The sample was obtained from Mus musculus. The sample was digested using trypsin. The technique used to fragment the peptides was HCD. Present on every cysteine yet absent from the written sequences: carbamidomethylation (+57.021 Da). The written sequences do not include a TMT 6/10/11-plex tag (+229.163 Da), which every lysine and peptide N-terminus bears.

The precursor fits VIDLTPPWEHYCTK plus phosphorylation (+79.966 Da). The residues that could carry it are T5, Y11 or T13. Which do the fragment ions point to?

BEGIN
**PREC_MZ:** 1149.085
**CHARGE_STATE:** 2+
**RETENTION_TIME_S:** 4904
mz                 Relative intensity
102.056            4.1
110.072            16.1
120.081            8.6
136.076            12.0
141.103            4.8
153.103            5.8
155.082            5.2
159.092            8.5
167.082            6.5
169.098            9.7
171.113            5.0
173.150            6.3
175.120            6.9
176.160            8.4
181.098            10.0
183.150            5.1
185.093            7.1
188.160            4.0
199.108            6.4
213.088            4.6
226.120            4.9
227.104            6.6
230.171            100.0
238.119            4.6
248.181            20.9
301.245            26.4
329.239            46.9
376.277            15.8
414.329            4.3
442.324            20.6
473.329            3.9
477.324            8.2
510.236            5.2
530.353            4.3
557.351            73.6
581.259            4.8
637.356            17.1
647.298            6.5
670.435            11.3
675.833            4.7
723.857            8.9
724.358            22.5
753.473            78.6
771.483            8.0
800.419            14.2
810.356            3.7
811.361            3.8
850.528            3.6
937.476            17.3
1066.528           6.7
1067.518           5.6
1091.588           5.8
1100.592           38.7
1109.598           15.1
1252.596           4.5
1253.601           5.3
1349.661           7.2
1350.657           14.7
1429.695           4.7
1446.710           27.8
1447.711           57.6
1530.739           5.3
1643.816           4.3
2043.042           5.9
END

T5 bears the modification, and the peptide is VIDLT[+79.9663]PPWEHYCTK. It is T5, and not Y11, that fits y4 at 800.419, y5 at 937.476 and y9 at 1446.710. Checked against y3 at 637.356, y5 at 937.476 and y9 at 1446.710: T5 fits, no fit for T13.

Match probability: 99%
Ion assignments: 230.171 intact tag, 753.473 b5-H3PO4, 557.351 b3, 329.239 b1, 1446.710 y9, 301.245 a1, 442.324 b2, 937.476 y5, 637.356 y3, 110.072 immonium H, 376.277 y1, 800.419 y4, 136.076 immonium Y, 670.435 b4, 723.857 y9++, 159.092 immonium W, 477.324 y2, 1349.661 y8, 1066.528 y6, 647.298 int. PPWEH, 1253.601 y7 isotope, 510.236 int. PPWE, 1252.596 y7, 414.329 a2, 102.056 immonium E, 811.361 int. PPWEHY isotope, 810.356 int. PPWEHY, 850.528 b6-H3PO4